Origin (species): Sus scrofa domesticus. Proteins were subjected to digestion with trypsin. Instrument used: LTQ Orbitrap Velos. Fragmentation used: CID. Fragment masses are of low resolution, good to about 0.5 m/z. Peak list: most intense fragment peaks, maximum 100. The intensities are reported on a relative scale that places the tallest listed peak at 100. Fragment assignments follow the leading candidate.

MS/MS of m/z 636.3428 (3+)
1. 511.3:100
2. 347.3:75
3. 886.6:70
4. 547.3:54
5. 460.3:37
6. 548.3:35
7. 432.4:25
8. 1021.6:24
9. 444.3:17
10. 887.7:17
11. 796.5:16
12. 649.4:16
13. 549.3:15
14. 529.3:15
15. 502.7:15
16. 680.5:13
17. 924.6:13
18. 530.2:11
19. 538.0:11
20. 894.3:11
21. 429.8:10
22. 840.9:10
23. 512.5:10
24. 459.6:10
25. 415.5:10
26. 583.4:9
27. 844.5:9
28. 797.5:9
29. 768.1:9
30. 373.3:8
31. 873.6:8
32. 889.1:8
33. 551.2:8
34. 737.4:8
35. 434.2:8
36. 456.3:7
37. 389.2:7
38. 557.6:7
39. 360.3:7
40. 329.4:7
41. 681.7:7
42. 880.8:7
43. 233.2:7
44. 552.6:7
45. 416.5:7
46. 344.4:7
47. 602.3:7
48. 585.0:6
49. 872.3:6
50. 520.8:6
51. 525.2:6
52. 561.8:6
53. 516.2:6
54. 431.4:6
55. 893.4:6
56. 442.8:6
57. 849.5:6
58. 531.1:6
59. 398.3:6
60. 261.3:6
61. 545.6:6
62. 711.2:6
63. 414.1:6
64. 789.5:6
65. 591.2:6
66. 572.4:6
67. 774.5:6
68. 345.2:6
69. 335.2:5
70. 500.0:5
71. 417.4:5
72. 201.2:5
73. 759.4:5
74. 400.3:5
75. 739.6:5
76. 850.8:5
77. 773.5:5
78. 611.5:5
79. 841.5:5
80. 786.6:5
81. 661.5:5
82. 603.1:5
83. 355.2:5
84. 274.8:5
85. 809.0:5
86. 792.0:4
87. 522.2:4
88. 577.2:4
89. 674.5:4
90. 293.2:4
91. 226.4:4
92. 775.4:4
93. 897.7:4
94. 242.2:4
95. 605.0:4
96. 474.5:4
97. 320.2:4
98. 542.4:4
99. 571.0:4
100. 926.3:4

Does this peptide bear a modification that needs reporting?
Yes, as follows: carbamidomethylation on C17.

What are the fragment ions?
511.3 -> y10(2+) | 548.3 -> y5 | 549.3 -> y5 13C | 583.4 -> b6 | 649.4 -> y6 | 680.5 -> b14(2+) | 796.5 -> y7 | 849.5 -> y8-18 | 886.6 -> b9 | 887.7 -> b9 13C | 924.6 -> y9 | 1021.6 -> y10

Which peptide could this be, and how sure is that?
GKKGVLFGVPGAFTPGC(cam)SK
Confidence in the match: very high, 99%

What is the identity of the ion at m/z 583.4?
The m/z 583.4 peak is b6, meaning the first 6 residues (GKKGVL), charge 1+.